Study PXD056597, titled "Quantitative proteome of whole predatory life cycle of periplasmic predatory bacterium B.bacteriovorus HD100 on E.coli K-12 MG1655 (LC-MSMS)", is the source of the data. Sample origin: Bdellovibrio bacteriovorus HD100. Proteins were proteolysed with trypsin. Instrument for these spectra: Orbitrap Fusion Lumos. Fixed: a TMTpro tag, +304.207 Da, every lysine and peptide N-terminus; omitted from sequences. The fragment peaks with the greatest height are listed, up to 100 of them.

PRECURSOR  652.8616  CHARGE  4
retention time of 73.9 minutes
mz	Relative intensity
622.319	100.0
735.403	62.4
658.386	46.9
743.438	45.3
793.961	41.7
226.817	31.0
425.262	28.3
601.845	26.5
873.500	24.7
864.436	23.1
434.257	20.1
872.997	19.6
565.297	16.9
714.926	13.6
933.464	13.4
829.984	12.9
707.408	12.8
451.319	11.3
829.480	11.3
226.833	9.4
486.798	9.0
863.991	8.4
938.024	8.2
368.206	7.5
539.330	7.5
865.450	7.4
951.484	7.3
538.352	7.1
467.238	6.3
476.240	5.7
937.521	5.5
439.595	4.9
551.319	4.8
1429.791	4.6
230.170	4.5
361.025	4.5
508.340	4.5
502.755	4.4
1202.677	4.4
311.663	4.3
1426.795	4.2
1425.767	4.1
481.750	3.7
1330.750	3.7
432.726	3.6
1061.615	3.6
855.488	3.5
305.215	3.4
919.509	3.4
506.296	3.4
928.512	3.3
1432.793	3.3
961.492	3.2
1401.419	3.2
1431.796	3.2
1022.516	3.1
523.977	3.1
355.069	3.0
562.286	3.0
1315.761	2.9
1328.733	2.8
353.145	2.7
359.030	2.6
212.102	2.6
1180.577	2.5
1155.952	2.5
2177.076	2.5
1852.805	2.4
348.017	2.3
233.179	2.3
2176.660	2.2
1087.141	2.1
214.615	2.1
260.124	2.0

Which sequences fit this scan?
EMGLESATGILTEKDHLR [0.99]

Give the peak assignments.
260.124,int SAT
305.215,whole tag
425.262,y3
434.257,b1
486.798,y5++
551.319,y6++
565.297,b2
601.845,y7++
622.319,b3
658.386,y8++
707.408,a4
714.926,y9++
735.403,b4
743.438,y10++
793.961,y11++
829.480,y12++
829.984,y12++ 13C
863.991,y13-H2O++
864.436,b5
872.997,y13++
873.500,y13++ 13C
928.512,y14-H2O++
933.464,b6-H2O
937.521,y14++
938.024,y14++ 13C
951.484,b6
1022.516,b7
1180.577,b9
1202.677,y7
1315.761,y8

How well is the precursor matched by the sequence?
The calculated m/z comes out at 652.8620, for an error of -0.6 ppm.

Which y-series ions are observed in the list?
y3, y5, y6, y7, y8, y9, y10, y11, y12, y13 and y14.

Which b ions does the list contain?
b1, b2, b3, b4, b5, b6, b7 and b9.